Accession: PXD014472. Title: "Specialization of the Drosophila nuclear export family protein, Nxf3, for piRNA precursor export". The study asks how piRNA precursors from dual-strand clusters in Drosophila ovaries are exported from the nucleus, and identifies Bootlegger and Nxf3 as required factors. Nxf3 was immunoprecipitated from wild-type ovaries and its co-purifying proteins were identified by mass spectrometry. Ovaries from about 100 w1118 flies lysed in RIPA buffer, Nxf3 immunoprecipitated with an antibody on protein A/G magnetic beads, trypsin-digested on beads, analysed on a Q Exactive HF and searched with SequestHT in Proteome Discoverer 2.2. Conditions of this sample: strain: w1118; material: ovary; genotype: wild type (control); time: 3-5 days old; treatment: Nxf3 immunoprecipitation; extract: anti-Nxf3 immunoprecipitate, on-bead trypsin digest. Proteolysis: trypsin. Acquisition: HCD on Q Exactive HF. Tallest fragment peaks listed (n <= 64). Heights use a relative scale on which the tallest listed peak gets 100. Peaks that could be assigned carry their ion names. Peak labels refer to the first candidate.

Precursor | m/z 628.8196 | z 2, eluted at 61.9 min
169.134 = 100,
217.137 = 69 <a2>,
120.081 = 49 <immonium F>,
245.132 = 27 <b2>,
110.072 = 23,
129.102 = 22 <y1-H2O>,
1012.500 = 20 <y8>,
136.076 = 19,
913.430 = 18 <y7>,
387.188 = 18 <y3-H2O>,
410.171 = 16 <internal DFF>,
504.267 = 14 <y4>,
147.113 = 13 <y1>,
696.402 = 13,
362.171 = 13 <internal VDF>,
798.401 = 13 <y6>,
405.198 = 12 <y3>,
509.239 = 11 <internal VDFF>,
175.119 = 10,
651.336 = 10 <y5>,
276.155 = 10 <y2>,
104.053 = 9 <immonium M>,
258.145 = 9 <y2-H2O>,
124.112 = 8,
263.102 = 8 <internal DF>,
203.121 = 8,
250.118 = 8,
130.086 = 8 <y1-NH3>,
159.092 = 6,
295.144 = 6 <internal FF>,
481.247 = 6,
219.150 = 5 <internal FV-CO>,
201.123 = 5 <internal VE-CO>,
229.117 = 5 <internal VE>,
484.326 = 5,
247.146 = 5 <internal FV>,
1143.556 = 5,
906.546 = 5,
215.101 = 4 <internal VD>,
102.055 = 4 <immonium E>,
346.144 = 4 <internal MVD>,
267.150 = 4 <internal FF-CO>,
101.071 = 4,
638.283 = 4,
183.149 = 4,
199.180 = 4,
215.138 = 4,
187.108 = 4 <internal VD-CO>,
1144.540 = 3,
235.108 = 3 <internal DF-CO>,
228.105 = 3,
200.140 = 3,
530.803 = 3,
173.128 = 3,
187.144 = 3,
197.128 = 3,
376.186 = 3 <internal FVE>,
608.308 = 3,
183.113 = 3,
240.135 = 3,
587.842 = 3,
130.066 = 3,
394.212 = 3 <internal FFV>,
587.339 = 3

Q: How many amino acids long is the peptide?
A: 10 residues long.

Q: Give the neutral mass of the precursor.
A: 1255.625 Da, from (m/z − 1.00728) × 2.

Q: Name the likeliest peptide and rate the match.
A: LMVDFFVEEK
Conf.: secure
Not ruled out: none found

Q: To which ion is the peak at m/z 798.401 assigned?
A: Peak at m/z 798.401, assigned y6: the last 6 residues (FFVEEK), charge 1+.

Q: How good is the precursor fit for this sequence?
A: Since the calculated m/z is 628.8152, the error works out to +7.0 ppm.

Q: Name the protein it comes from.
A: Hydroxysteroid dehydrogenase-like protein 2 (Hsdl2, Q9VB10), residues 271 to 280.